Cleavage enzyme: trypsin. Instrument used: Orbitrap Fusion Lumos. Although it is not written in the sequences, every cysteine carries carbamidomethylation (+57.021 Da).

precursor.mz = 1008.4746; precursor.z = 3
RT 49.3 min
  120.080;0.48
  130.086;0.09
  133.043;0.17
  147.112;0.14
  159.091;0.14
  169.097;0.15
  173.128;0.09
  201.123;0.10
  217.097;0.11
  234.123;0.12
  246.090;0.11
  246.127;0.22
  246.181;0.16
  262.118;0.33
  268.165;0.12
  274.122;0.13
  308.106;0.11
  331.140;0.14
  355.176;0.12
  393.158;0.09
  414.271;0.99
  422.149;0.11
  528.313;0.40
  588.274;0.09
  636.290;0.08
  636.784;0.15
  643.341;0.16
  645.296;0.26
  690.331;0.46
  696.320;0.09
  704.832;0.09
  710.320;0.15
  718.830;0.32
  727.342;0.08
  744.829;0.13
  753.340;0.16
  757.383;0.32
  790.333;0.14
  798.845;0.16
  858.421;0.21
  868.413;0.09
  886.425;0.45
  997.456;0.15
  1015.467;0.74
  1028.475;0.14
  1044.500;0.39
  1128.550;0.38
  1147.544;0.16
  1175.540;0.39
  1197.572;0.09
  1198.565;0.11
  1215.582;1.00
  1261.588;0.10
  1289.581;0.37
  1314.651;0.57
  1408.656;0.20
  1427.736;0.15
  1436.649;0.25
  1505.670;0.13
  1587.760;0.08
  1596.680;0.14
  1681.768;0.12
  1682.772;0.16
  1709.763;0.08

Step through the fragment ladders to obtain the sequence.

Precursor (3+) at m/z 1008.4746: neutral mass 3022.402 Da.

The y-ion series, read from the C-terminus, with a start of 19.018 (water plus a proton):
y1 147.112: +128.094 = K
y2 246.181: +99.069 = V
y4 414.271: +168.090 = a gap that fits A + P (order open)
y5 528.313: +114.042 = N
y6 643.341: +115.028 = D
y7 757.383: +114.042 = N
y8 886.425: +129.042 = E
y9 1015.467: +129.042 = E
y10 1128.550: +113.083 = L/I
y11 1215.582: +87.032 = S
y12 1314.651: +99.069 = V
y13 1427.736: +113.085 = L/I
y14 1587.760: +160.024 = C(+57.02)
Remainder from the last y ion to MH+: 1435.65 = residues not identified by this step

From a start of one proton (1.007), the b ions read from the N-terminal end:
b2 262.118: +261.111 = a gap that fits F + N (order open)
b 690.331: +428.213 = residues not identified by this step
b 858.421: +168.090 = a gap that fits A + P (order open)
b 1044.500: +186.079 = W
b 1175.540: +131.040 = M
b 1289.581: +114.041 = N
b 1436.649: +147.068 = F
b 1596.680: +160.031 = C(+57.02)
b 1709.763: +113.083 = L/I

Result: [gap 261.111][gap 428.213][gap 168.090]WMNFCLVSLEENDN[gap 168.090]VK, incomplete where a mass is shown. Leu and Ile weigh the same, so both are written L.

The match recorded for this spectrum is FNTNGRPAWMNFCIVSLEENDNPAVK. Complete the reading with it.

FN accounts for the 261.111 gap (calc. 261.111).
TNGR accounts for the 428.213 gap (calc. 428.213).
PA accounts for the 168.090 gap (calc. 168.090).
PA accounts for the 168.090 gap (calc. 168.090).
Total: 3022.407 Da calculated, 3022.402 Da from the precursor.

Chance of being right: 99%
Identified fragments:
147.112 → y_1
246.181 → y_2
414.271 → y_4
528.313 → y_5
643.341 → y_6
757.383 → y_7
886.425 → y_8
1015.467 → y_9
1128.550 → y_10
1215.582 → y_11
1314.651 → y_12
1427.736 → y_13
1587.760 → y_14
262.118 → b_2
690.331 → b_6
858.421 → b_8
1044.500 → b_9
1175.540 → b_10
588.274 → b_10(2+)
1289.581 → b_11
645.296 → b_11(2+)
1436.649 → b_12
718.830 → b_12(2+)
1596.680 → b_13
798.845 → b_13(2+)
1709.763 → b_14
130.086 → y_1-NH3
868.413 → y_8-H2O
997.456 → y_9-H2O
1197.572 → y_11-H2O
1198.565 → y_11-NH3
636.290 → b_11-H2O(2+)
636.784 → b_11-NH3(2+)
710.320 → b_12-NH3(2+)
790.333 → b_13-NH3(2+)
234.123 → a_2
1147.544 → a_10
1261.588 → a_11
1408.656 → a_12
1681.768 → a_14
169.097 → int. PA
173.128 → int. SL-CO
201.123 → int. SL
246.090 → int. MN
246.127 → int. CI-CO
268.165 → int. PAV
274.122 → int. CI
308.106 → int. FC
355.176 → int. PAW
393.158 → int. MNF
422.149 → int. NFC
120.080 → immonium F
133.043 → immonium C(cam)
159.091 → immonium W
1682.772 → a_14 13C